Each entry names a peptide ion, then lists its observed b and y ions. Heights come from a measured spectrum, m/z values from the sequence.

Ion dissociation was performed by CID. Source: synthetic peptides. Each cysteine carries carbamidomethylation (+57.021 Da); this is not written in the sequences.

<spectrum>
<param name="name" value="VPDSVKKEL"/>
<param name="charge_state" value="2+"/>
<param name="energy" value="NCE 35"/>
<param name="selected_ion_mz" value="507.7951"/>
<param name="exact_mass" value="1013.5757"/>
<peak_mz>197.128 259.171 261.145 308.705 312.155 352.221 377.727 389.239 399.187 409.735 442.248 458.261 517.334 616.403 626.351 703.435 754.446 818.462 883.488 915.515</peak_mz>
<I>30 1 6 1 26 18 10 32 15 96 107 999 24 18 18 62 38 85 5 35</I>
<label>"b2" "y4²⁺" "y2" "y5²⁺" "b3" "y6²⁺" "b7²⁺" "y3" "b4" "y7²⁺" "b8²⁺" "y8²⁺" "y4" "y5" "b6" "y6" "b7" "y7" "b8" "y8"</label>
</spectrum>

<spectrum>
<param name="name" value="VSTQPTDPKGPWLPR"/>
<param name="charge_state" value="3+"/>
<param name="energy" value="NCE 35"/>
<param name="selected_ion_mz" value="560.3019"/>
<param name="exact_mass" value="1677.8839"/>
<peak_mz>175.119 187.108 272.172 286.171 288.155 334.698 363.208 385.256 416.214 427.256 475.782 477.748 506.259 513.267 533.296 554.785 571.335 583.819 614.314 632.346 668.388 696.375 704.367 725.409 729.341 746.899 752.893 790.415 826.394 853.504 950.557 954.489 1011.511 1065.584</peak_mz>
<I>1 19 6 3 3 4 16 5 63 5 386 12 8 3 16 3 3 15 2 999 5 75 4 14 143 148 19 97 1 1 13 6 1 1</I>
<label>"y1" "b2" "y2" "y4²⁺" "b3" "y5²⁺" "y6²⁺" "y3" "b4" "y7²⁺" "y8²⁺" "b9²⁺" "b10²⁺" "b5" "y9²⁺" "b11²⁺" "y4" "y10²⁺" "b6" "y11²⁺" "y5" "y12²⁺" "b13²⁺" "y6" "b7" "y13²⁺" "b14²⁺" "y14²⁺" "b8" "y7" "y8" "b9" "b10" "y9"</label>
</spectrum>

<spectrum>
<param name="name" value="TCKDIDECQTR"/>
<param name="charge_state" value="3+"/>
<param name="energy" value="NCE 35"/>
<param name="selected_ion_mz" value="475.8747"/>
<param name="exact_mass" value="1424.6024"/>
<peak_mz>175.119 202.616 253.107 262.086 276.167 282.632 309.649 347.153 367.163 390.181 404.225 404.666 431.684 461.208 505.208 511.700 518.722 564.256 575.729 582.769 618.292 626.253 662.785 693.298 733.319 808.325 862.361 921.409 1022.392 1036.436 1150.450</peak_mz>
<I>61 11 8 203 257 152 32 89 519 24 664 664 322 51 69 137 14 753 68 999 176 22 464 347 214 86 85 6 8 16 1</I>
<label>"y1" "y3²⁺" "b4²⁺" "b2" "y2" "y4²⁺" "b5²⁺" "y5²⁺" "b6²⁺" "b3" "y3" "y6²⁺" "b7²⁺" "y7²⁺" "b4" "b8²⁺" "y8²⁺" "y4" "b9²⁺" "y9²⁺" "b5" "b10²⁺" "y10²⁺" "y5" "b6" "y6" "b7" "y7" "b8" "y8" "b9"</label>
</spectrum>

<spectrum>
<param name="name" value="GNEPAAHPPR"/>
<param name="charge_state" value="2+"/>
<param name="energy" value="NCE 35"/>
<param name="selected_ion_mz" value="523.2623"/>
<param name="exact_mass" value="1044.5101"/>
<peak_mz>172.072 175.119 272.172 289.164 301.114 324.682 369.224 373.209 437.730 469.204 494.752 506.283 540.241 577.320 648.358 677.300 745.410 774.353 871.406 874.453</peak_mz>
<I>41 107 46 10 31 31 953 999 52 52 85 573 63 85 49 783 380 37 14 23</I>
<label>"b2" "y1" "y2" "y5²⁺" "b3" "y6²⁺" "y3" "y7²⁺" "y8²⁺" "b5" "y9²⁺" "y4" "b6" "y5" "y6" "b7" "y7" "b8" "b9" "y8"</label>
</spectrum>

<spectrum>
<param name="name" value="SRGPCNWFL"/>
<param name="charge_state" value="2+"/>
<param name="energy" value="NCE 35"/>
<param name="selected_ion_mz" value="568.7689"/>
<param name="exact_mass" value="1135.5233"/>
<peak_mz>244.140 279.170 301.162 398.215 429.687 465.250 503.222 525.253 558.245 579.293 672.288 836.376 858.368 893.397 1005.436</peak_mz>
<I>35 183 35 8 80 51 999 17 61 8 98 11 321 86 65</I>
<label>"b2" "y2" "b3" "b4" "b7²⁺" "y3" "b8²⁺" "y8²⁺" "b5" "y4" "b6" "y6" "b7" "y7" "b8"</label>
</spectrum>

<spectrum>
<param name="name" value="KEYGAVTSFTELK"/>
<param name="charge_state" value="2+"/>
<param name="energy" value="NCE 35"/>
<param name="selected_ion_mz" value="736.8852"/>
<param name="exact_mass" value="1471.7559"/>
<peak_mz>258.145 260.197 362.697 375.195 389.239 413.221 418.711 421.208 478.230 490.287 492.245 498.274 526.785 542.769 549.267 607.290 608.316 637.356 648.335 663.832 672.838 724.388 749.383 825.435 836.415 924.504 983.483 995.541 1052.562 1084.531 1213.573 1215.626 1326.658 1344.668</peak_mz>
<I>89 155 5 26 31 2 4 121 42 82 18 6 1 12 171 23 13 104 294 14 20 233 61 736 51 539 76 184 530 72 467 999 261 644</I>
<label>"b2" "y2" "y6²⁺" "b7²⁺" "y3" "y7²⁺" "b8²⁺" "b3" "b4" "y4" "b9²⁺" "y9²⁺" "y10²⁺" "b10²⁺" "b5" "b11²⁺" "y11²⁺" "y5" "b6" "b12²⁺" "y12²⁺" "y6" "b7" "y7" "b8" "y8" "b9" "y9" "y10" "b10" "b11" "y11" "b12" "y12"</label>
</spectrum>

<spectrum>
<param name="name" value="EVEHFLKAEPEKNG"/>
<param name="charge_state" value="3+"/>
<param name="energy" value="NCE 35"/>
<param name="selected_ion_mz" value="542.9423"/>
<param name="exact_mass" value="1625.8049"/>
<peak_mz>190.082 224.114 229.118 248.114 272.640 318.177 337.161 358.161 372.680 378.190 436.727 442.237 447.220 493.269 542.277 544.273 566.803 635.333 642.288 655.325 673.315 699.854 719.372 744.352 749.388 755.372 776.394 872.447 883.467 954.504 985.531 1083.547 1132.600 1309.642</peak_mz>
<I>142 7 96 4 445 215 80 35 97 44 202 218 281 438 8 310 423 784 114 539 181 999 728 467 77 298 42 56 133 30 136 59 18 4</I>
<label>"y2" "y4²⁺" "b2" "b4²⁺" "y5²⁺" "y3" "y6²⁺" "b3" "y7²⁺" "b6²⁺" "y8²⁺" "b7²⁺" "y4" "y9²⁺" "b9²⁺" "y5" "y10²⁺" "y11²⁺" "b5" "b11²⁺" "y6" "y12²⁺" "b12²⁺" "y7" "y13²⁺" "b6" "b13²⁺" "y8" "b7" "b8" "y9" "b9" "y10" "b11"</label>
</spectrum>

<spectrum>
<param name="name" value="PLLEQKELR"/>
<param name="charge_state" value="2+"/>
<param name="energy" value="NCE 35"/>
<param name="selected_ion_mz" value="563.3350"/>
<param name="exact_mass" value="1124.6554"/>
<peak_mz>175.119 211.144 273.174 288.203 324.228 337.203 355.216 401.725 417.246 453.271 458.267 476.279 514.809 545.341 581.329 673.399 709.424 802.442 838.467 915.526 951.551 1028.610</peak_mz>
<I>138 294 38 864 159 43 6 21 237 210 999 14 584 473 83 539 133 718 514 877 112 68</I>
<label>"y1" "b2" "y4²⁺" "y2" "b3" "y5²⁺" "b6²⁺" "y6²⁺" "y3" "b4" "y7²⁺" "b8²⁺" "y8²⁺" "y4" "b5" "y5" "b6" "y6" "b7" "y7" "b8" "y8"</label>
</spectrum>

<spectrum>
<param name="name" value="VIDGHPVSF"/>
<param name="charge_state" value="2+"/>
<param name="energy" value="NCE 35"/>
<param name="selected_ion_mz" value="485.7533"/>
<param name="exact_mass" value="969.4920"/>
<peak_mz>166.086 213.160 253.118 310.164 322.164 328.187 352.187 359.698 379.677 385.208 403.214 436.219 449.239 522.267 586.298 619.320 643.320 718.388 758.347 805.420 871.431</peak_mz>
<I>104 239 142 6 3 38 6 8 9 12 60 37 85 66 16 8 71 188 999 138 51</I>
<label>"y1" "b2" "y2" "b6²⁺" "y6²⁺" "b3" "y3" "b7²⁺" "y7²⁺" "b4" "b8²⁺" "y8²⁺" "y4" "b5" "y5" "b6" "y6" "b7" "y7" "b8" "y8"</label>
</spectrum>

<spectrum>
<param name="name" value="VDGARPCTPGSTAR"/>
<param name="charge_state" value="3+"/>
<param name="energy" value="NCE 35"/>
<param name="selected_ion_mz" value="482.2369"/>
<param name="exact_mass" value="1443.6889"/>
<peak_mz>174.106 175.119 215.103 217.622 246.132 246.156 250.135 272.124 294.659 343.161 345.182 347.204 378.677 425.198 429.200 434.236 473.724 477.727 491.257 499.262 506.237 549.753 551.775 587.293 588.310 596.315 600.277 615.804 635.796 673.318 689.358 756.346 849.388 857.393 946.441 1102.542</peak_mz>
<I>1 4 118 1 3 3 2 14 371 8 19 14 11 3 213 31 49 1 57 17 9 9 65 32 331 3 8 999 5 440 14 8 1 82 1 1</I>
<label>"y3²⁺" "y1" "b2" "y4²⁺" "y5²⁺" "y2" "b5²⁺" "b3" "y6²⁺" "b4" "y7²⁺" "y3" "b7²⁺" "y8²⁺" "b8²⁺" "y4" "y9²⁺" "b9²⁺" "y5" "b5" "b10²⁺" "b11²⁺" "y10²⁺" "y11²⁺" "y6" "b6" "b12²⁺" "y12²⁺" "b13²⁺" "y13²⁺" "y7" "b7" "y8" "b8" "y9" "y10"</label>
</spectrum>

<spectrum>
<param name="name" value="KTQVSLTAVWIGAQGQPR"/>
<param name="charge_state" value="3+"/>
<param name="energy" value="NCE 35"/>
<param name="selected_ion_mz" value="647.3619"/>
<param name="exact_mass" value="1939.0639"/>
<peak_mz>229.130 229.142 230.150 272.172 293.159 329.200 357.188 358.208 400.230 413.730 415.243 457.252 457.277 464.777 506.770 544.309 556.304 557.816 585.310 614.358 642.869 656.347 657.393 678.388 713.369 742.404 742.417 758.441 826.453 829.478 834.957 855.968 883.483 906.492 928.546 1012.532 1111.601 1114.625 1182.638 1227.710 1284.731 1355.768</peak_mz>
<I>6 6 13 280 6 26 12 13 93 68 16 263 263 26 59 53 70 161 114 245 1 73 51 87 439 300 300 48 243 28 999 47 24 31 112 20 5 66 1 15 3 8</I>
<label>"y4²⁺" "b4²⁺" "b2" "y2" "y5²⁺" "b6²⁺" "y7²⁺" "b3" "y3" "y8²⁺" "b8²⁺" "y4" "b4" "b9²⁺" "y9²⁺" "b5" "y10²⁺" "b10²⁺" "y5" "b11²⁺" "b12²⁺" "y6" "b6" "b13²⁺" "y7" "y14²⁺" "b14²⁺" "b7" "y8" "b8" "b16²⁺" "y16²⁺" "b17²⁺" "y17²⁺" "b9" "y9" "y10" "b10" "y11" "b11" "b12" "b13"</label>
</spectrum>